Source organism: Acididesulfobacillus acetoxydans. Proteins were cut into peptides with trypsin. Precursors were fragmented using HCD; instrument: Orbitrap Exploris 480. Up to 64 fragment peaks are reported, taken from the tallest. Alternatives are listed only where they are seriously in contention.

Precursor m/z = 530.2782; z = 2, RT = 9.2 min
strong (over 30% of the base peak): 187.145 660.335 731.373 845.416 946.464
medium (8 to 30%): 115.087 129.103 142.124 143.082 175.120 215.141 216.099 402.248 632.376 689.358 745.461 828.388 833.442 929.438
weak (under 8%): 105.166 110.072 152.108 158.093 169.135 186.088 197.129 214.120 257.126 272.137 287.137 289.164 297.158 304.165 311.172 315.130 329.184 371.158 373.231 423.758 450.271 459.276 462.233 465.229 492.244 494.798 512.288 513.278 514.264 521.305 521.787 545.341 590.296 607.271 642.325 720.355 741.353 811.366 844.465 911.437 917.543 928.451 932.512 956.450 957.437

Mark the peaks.
y1 175.120
y2 289.164
y3 402.248
y5 660.335
y6 731.373
y7 845.416
y8 946.464
b2 215.141
b3 329.184
y1-NH3 158.093
y2-NH3 272.137
y4-H2O 513.278
y4-NH3 514.264
y5-H2O 642.325
y7-NH3 828.388
y8-H2O 928.451
y8-NH3 929.438
b2-H2O 197.129
b3-H2O 311.172
a2 187.145
internal NA 186.088
internal TN 216.099
internal TNA 287.137
internal NAE 315.130

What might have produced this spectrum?
ITNAEELNR
Estimated probability: 99%
Looks chimeric with: AANLVQTGER [z=2] - b2 143.082, b3 257.126, y2 304.165, y4 462.233, y5 590.296, y6 689.358